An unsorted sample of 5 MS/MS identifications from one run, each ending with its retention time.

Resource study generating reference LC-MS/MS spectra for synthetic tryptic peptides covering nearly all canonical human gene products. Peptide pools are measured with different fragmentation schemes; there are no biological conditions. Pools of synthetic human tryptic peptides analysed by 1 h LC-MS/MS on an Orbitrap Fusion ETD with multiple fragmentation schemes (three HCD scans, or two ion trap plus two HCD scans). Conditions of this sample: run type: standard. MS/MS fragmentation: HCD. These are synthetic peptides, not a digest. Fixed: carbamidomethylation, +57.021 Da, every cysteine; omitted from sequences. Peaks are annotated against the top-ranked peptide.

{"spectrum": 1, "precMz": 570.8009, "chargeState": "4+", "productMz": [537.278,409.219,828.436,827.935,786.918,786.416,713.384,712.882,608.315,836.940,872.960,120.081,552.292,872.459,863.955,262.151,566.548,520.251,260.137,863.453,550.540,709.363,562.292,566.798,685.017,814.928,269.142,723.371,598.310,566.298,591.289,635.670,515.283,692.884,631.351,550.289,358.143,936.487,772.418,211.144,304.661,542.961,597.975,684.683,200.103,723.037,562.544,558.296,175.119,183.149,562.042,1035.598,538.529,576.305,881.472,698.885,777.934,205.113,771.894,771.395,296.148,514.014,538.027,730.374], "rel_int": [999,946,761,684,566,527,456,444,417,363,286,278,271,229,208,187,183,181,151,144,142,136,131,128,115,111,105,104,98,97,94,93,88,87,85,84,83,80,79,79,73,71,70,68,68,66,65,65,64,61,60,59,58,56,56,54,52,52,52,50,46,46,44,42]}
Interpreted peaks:
m/z 175.12: y1 +R
m/z 262.15: y2 +S
m/z 409.22: y3 +F
m/z 205.11: y3++
m/z 537.28: y4 +Q
m/z 269.14: y4++
m/z 608.32: y5 +A
m/z 304.66: y5++
m/z 709.36: y6 +T
m/z 723.04: y18+++
m/z 211.14: b2 +LP
m/z 1035.60: b9
m/z 631.35: b11++ +PE
m/z 712.88: b12++ +Y
m/z 786.42: b13++ +F
m/z 836.94: b14++ +T
m/z 558.30: b14+++
m/z 872.46: b15++ +A
m/z 936.49: b16++ +Q
m/z 520.25: y4-NH3
m/z 260.14: y4-H2O++
m/z 591.29: y5-NH3
m/z 296.15: y5-NH3++
m/z 827.94: b14-H2O++
m/z 863.45: b15-H2O++
m/z 183.15: a2
m/z 566.30: prec-H2O++++
m/z 566.55: prec-NH3++++
m/z 200.10: internal-AQ
m/z 120.08: imm F
m/z 566.80: prec-NH3++++ isotope
m/z 713.38: b12++ isotope
m/z 723.37: y18+++ isotope
m/z 786.92: b13++ isotope
m/z 828.44: b14-H2O++ isotope
m/z 863.96: b15-H2O++ isotope
m/z 872.96: b15++ isotope
Best candidate: LPLSVKYPHPEYFTAQFSR, probability 0.99
RT: 41.3 min

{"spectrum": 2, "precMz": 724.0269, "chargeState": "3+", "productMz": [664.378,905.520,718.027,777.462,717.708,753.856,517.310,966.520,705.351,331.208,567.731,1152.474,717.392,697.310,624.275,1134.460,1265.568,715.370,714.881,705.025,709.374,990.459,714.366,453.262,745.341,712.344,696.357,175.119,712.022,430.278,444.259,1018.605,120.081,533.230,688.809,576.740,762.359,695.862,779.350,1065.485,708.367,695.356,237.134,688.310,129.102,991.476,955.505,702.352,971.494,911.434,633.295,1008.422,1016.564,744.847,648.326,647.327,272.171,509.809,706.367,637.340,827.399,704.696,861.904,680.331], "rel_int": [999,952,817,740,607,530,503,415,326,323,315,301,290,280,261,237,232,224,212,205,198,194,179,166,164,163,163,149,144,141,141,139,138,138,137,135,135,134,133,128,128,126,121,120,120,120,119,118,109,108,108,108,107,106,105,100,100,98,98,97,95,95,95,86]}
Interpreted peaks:
m/z 175.12: y1 +R
m/z 331.21: y3 +GV
m/z 430.28: y4 +V
m/z 517.31: y5 +S
m/z 664.38: y6 +F
m/z 777.46: y7 +L
m/z 905.52: y8 +Q
m/z 453.26: y8++
m/z 1018.61: y9 +I
m/z 509.81: y9++
m/z 779.35: b6
m/z 1008.42: b8 +DN
m/z 533.23: b9++ +G
m/z 1152.47: b10 +S
m/z 576.74: b10++
m/z 1265.57: b11 +I
m/z 697.31: b12++ +Q
m/z 753.86: b13++ +L
m/z 444.26: y8-H2O++
m/z 1134.46: b10-H2O
m/z 567.73: b10-H2O++
m/z 624.28: b11-H2O++
m/z 688.31: b12-H2O++
m/z 744.85: b13-H2O++
m/z 745.34: b13-NH3++
m/z 861.90: b15-H2O++
m/z 911.43: b16-H2O++
m/z 718.03: prec-H2O+++
m/z 120.08: imm F
m/z 688.81: b12-H2O++ isotope
Best candidate: DRVCTFDNGSIQLFSVGVR, probability 0.99
RT: 46.8 min

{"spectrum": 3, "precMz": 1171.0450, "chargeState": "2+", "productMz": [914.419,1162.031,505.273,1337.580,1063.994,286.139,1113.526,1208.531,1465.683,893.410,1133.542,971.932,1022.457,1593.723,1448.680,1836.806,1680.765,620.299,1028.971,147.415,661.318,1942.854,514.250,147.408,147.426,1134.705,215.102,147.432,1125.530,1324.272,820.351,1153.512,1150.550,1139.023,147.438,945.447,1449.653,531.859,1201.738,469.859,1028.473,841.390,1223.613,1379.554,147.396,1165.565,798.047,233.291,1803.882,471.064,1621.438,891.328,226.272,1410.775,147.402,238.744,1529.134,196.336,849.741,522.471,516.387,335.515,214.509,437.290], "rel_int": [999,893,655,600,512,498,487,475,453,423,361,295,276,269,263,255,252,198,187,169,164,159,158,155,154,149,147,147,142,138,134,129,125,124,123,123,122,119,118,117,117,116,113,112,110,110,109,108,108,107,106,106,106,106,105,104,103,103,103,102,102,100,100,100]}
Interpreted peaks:
m/z 505.27: y4
m/z 620.30: y5 +D
m/z 893.41: y7 +CL
m/z 1022.46: y8 +E
m/z 1208.53: y9 +W
m/z 1337.58: y10 +E
m/z 1465.68: y11 +K
m/z 1593.72: y12 +Q
m/z 1680.77: y13 +S
m/z 914.42: y14++ +F
m/z 1942.85: y15 +D
m/z 971.93: y15++
m/z 1028.47: y16++ +I
m/z 1063.99: y17++ +A
m/z 1113.53: y18++ +V
m/z 215.10: b2 +DV
m/z 286.14: b3 +A
m/z 514.25: b5 +ID
m/z 661.32: b6 +F
m/z 1133.54: b10
m/z 1836.81: b15
m/z 1162.03: prec-H2O++
m/z 1028.97: y16++ isotope
Best candidate: DVAIDFSQKEWECLDTTQR, probability 0.99
RT: 43.8 min

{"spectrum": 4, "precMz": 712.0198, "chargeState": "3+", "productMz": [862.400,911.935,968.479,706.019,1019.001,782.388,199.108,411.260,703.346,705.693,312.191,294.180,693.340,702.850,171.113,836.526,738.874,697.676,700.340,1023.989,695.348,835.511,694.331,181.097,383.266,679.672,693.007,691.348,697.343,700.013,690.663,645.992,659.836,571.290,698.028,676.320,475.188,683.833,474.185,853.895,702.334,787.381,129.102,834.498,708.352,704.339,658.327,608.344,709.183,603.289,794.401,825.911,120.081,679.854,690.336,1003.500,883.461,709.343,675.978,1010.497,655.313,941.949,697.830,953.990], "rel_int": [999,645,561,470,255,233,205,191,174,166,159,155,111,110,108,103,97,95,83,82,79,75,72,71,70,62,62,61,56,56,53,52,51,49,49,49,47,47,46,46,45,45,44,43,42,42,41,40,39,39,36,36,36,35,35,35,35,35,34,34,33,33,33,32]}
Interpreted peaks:
m/z 603.29: y10++
m/z 659.84: y11++ +L
m/z 695.35: y12++ +A
m/z 738.87: y13++ +S
m/z 782.39: y14++ +S
m/z 862.40: y15++ +C
m/z 911.94: y16++ +V
m/z 968.48: y17++ +L
m/z 1019.00: y18++ +T
m/z 679.67: y18+++
m/z 199.11: b2 +PT
m/z 312.19: b3 +L
m/z 411.26: b4 +V
m/z 571.29: b5 +C
m/z 658.33: b6 +S
m/z 853.90: y15-NH3++
m/z 1010.50: y18-NH3++
m/z 181.10: b2-H2O
m/z 294.18: b3-H2O
m/z 171.11: a2
m/z 383.27: a4
m/z 706.02: prec-H2O+++
Best candidate: PTLVCSSALGSWSNSQQRR, probability 0.99
RT: 35.1 min

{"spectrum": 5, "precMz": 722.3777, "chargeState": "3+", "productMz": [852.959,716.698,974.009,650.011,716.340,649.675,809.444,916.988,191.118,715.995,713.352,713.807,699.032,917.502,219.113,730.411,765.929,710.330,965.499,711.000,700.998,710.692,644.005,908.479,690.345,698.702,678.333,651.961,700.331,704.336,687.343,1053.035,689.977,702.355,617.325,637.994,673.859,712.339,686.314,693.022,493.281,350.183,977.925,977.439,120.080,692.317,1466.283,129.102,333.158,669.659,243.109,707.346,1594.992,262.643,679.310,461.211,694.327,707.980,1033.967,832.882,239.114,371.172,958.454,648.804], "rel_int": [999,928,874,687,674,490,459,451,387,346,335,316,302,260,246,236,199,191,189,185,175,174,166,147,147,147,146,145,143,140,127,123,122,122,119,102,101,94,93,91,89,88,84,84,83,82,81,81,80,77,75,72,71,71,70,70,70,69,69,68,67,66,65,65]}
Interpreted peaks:
m/z 617.33: y10++
m/z 673.86: y11++ +I
m/z 730.41: y12++ +L
m/z 765.93: y13++ +A
m/z 809.44: y14++ +S
m/z 852.96: y15++ +S
m/z 974.01: y17++ +NQ
m/z 649.68: y17+++
m/z 698.70: y18+++ +F
m/z 219.11: b2 +AF
m/z 333.16: b3 +N
m/z 461.21: b4 +Q
m/z 916.99: b16++
m/z 129.10: y1-H2O
m/z 965.50: y17-NH3++
m/z 908.48: b16-NH3++
m/z 191.12: a2
m/z 716.70: prec-NH3+++
m/z 239.11: internal-HT
m/z 243.11: internal-NQ
m/z 120.08: imm F
m/z 650.01: y17+++ isotope
m/z 699.03: y18+++ isotope
Best candidate: AFNQSSALIQHQRIHTGEK, probability 0.99
RT: 23.0 min